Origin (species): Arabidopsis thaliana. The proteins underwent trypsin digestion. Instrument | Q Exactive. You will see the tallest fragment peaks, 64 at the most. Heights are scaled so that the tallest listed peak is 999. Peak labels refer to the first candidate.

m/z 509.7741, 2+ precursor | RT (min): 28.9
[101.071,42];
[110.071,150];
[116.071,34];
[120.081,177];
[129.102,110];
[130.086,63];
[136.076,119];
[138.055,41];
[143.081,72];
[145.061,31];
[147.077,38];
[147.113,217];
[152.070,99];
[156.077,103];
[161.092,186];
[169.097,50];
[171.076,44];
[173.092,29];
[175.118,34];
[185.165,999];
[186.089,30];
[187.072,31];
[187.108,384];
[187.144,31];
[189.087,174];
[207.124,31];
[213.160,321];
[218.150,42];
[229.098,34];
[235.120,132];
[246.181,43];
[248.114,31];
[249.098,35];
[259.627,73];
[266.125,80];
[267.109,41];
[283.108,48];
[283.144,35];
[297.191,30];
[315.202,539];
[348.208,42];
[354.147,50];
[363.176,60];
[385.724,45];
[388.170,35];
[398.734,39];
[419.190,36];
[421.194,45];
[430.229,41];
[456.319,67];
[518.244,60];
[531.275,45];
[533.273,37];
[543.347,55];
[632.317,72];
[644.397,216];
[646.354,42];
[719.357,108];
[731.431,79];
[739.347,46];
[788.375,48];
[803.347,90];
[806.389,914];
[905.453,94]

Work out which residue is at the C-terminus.
Lysine, written K.

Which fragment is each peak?
y(1) +K (147.113), y(2) +A (218.150), y(3) +P (315.202), y(4) +D (430.229), y(5) +T (531.275), y(6) +T (632.317), y(7) +S (719.357), y(8) +S (806.389), y(9) +V (905.453), b(2) +LV (213.160), y(1)-H2O (129.102), y(1)-NH3 (130.086), y(3)-H2O (297.191), y(8)-H2O (788.375), a(2) (185.165), int. ST-CO (161.092), int. PA (169.097), int. ST-H2O (171.076), int. VS (187.108), int. ST (189.087)

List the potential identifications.
1. LVSSTTDPAK [0.99]

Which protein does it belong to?
Transcription initiation factor TFIID subunit 2 (TAF2, Q8LPF0), residues 1329 to 1338; it is shared, with other genes numbering 2.